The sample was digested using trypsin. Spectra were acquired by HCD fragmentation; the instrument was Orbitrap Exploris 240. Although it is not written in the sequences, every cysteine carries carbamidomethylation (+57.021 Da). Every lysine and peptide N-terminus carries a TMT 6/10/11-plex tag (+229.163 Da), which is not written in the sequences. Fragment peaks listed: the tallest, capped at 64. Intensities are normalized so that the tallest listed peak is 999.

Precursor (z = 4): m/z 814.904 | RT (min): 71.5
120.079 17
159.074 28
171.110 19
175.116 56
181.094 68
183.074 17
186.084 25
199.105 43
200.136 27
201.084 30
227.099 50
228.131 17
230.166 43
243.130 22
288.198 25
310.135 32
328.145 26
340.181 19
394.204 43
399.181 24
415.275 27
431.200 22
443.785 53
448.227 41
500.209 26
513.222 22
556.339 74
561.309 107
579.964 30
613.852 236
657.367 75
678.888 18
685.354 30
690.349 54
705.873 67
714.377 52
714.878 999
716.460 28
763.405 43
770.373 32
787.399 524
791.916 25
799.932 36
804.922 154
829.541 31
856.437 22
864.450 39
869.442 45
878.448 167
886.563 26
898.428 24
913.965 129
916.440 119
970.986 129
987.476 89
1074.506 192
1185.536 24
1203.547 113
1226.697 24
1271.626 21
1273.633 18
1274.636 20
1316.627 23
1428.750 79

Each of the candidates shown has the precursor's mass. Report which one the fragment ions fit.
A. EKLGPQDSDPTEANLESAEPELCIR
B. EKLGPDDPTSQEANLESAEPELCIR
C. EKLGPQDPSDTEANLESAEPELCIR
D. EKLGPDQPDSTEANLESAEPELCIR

A = EKLGPQDSDPTEANLESAEPELCIR.

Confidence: 99%
Explained peaks: int SA 159.074; int LG 171.110; y1 175.116; int PT-H2O 181.094; int EA-H2O 183.074; int AN 186.084; int PT 199.105; int NL-CO 200.136; int EA 201.084; int EP 227.099; int NL 228.131; whole tag 230.166; int LE 243.130; y2 288.198; int PTE-H2O 310.135; int PTE 328.145; int PEL 340.181; y6²⁺ 394.204; int PTEA 399.181; b3²⁺ 415.275; y3-NH3 431.200; b4²⁺ 443.785; y3 448.227; int PELC 500.209; int PTEAN 513.222; b6²⁺ 556.339; y4 561.309; b7²⁺ 613.852; b8²⁺ 657.367; y5 690.349; b9-H2O²⁺ 705.873; b9²⁺ 714.878; b2 716.460; b10²⁺ 763.405; y6-NH3 770.373; y6 787.399; b11-H2O²⁺ 804.922; b3 829.541; b12-H2O²⁺ 869.442; b12²⁺ 878.448; b4 886.563; y7-H2O 898.428; b13²⁺ 913.965; y7 916.440; b14²⁺ 970.986; y8 987.476; y9 1074.506; y10-H2O 1185.536; y10 1203.547; b7 1226.697; y11 1316.627; b9 1428.750